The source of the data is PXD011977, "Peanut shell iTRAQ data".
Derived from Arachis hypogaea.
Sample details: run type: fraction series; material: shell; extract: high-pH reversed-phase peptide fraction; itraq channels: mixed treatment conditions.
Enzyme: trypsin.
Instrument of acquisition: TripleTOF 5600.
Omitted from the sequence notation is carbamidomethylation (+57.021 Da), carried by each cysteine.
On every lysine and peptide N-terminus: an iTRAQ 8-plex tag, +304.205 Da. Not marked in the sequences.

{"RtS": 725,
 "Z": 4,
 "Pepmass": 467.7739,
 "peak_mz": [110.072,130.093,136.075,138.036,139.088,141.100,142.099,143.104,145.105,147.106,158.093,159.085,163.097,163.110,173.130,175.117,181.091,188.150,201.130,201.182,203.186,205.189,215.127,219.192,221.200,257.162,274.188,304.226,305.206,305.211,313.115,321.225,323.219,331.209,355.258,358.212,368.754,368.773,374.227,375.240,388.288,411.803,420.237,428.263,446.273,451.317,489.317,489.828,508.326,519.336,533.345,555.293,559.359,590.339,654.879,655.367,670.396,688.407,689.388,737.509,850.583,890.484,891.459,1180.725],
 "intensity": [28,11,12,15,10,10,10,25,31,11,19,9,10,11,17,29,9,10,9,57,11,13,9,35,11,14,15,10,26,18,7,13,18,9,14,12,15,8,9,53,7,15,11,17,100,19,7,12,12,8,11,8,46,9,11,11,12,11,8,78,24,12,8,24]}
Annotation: 175.117 is y(1) +R; 274.188 is y(2) +V; 375.240 is y(3) +T; 446.273 is y(4) +A; 559.359 is y(5) +L; 688.407 is y(6) +E; 890.484 is y(8) +SD; 737.509 is b(1) +K; 850.583 is b(2) +L; 489.828 is b(3)^2 +Q; 533.345 is b(4)^2 +S; 1180.725 is b(5) +D; 655.367 is b(6)^2 +E; 158.093 is y(1)-NH3; 257.162 is y(2)-NH3; 358.212 is y(3)-NH3; 428.263 is y(4)-H2O; 215.127 is y(4)-NH3^2; 670.396 is y(6)-H2O; 305.211 is intact tag
ID: KLQSDELATVR
Assignment confidence: very high
PTMs: only the fixed ones
Formula: C67[13C]14H142N22[15N]2O25
Monoisotopic mass: 1867.0988 Da
Precursor error: -17.3 ppm
Bonds covered: 10 of 10
Precursor neutral mass: 1867.066 Da